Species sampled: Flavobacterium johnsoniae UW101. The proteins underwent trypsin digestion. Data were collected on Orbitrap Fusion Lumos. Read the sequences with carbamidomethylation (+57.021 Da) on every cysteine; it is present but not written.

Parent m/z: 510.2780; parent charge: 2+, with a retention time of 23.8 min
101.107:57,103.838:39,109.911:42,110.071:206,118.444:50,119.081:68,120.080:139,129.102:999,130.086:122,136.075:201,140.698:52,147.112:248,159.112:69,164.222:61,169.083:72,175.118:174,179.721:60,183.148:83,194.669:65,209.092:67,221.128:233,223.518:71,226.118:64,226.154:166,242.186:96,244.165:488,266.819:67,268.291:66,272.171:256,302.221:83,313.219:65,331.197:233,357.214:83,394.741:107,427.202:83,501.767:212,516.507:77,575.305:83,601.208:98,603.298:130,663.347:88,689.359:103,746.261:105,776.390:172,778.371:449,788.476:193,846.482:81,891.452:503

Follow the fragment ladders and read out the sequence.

For the precursor at m/z 510.2780 in charge state 2+, the neutral mass is 1018.541 Da.

y series from the C-terminal end, starting value H2O + H+ (19.018):
y1 147.112: +128.094 = K
y2 244.165: +97.053 = P
y3 331.197: +87.032 = S
y? 663.347: +332.150 = a gap of unknown composition
y? 778.371: +115.024 = D
y? 891.452: +113.081 = L/I
From the end of the y ladder to the whole peptide (MH+): 128.10 = K

b ladder, starting at 1.007 for a proton, read from the N-terminus:
b2 242.186: +241.179 = a gap consistent with K + L/I
b3 357.214: +115.028 = D
b? 689.359: +332.145 = a gap of unknown composition
b? 776.390: +87.031 = S
Mass difference, last b ion to MH+ minus H2O: 225.15 = a gap consistent with K + P

Reading, N- to C-terminus: KLD[332.145]SPK (unresolved stretches are given as masses). Read L as L or I.

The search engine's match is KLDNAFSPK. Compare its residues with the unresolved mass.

332.145 Da is NAF, whose residues add up to 332.148.
The peptide's calculated mass is 1018.545 Da.

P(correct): 99%
Annotated peaks: 101.107 is a1, 120.080 is imm(F), 129.102 is y1-H2O, 130.086 is y1-NH3, 147.112 is y1, 226.154 is y2-H2O, 242.186 is b2, 244.165 is y2, 331.197 is y3, 357.214 is b3, 501.767 is precursor-NH3^2+, 663.347 is y6, 689.359 is b6, 776.390 is b7, 778.371 is y7, 891.452 is y8